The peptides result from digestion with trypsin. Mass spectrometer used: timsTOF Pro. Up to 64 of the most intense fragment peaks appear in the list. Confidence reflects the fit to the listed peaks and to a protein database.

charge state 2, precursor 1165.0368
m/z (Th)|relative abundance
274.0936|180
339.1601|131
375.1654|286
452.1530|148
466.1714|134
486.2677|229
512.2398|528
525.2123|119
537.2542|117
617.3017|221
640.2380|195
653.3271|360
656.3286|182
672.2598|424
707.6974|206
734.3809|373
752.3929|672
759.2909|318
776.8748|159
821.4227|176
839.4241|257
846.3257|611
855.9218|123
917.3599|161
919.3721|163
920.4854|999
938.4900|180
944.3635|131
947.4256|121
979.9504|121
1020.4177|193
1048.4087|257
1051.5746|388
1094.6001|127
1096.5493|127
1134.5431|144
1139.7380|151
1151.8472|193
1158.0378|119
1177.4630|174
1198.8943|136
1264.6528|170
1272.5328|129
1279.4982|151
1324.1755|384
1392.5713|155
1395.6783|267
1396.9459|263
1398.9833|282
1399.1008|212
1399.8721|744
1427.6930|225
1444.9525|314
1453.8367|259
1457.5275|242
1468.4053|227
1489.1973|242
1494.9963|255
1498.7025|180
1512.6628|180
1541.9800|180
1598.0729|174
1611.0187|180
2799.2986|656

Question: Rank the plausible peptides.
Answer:
- FAVSTFVSVLTEMASSC[Carbamidomethyl]TGFST: 99%

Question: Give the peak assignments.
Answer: y5 (512.24); y6 (672.26); y7 (759.29); y8 (846.33); y9 (917.36); y10 (1048.41); b6 (653.33); b7 (752.39); b8 (839.42); b9 (938.49); b10 (1051.57); b7-H2O (734.38); b8-H2O (821.42); b9-H2O (920.49); C[Carbamidomethyl]TGF internal (466.17)

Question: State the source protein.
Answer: Chromosome 6 open reading frame 58 (C6orf58, A0A674C054, Salmo trutta), residues 342 to 363.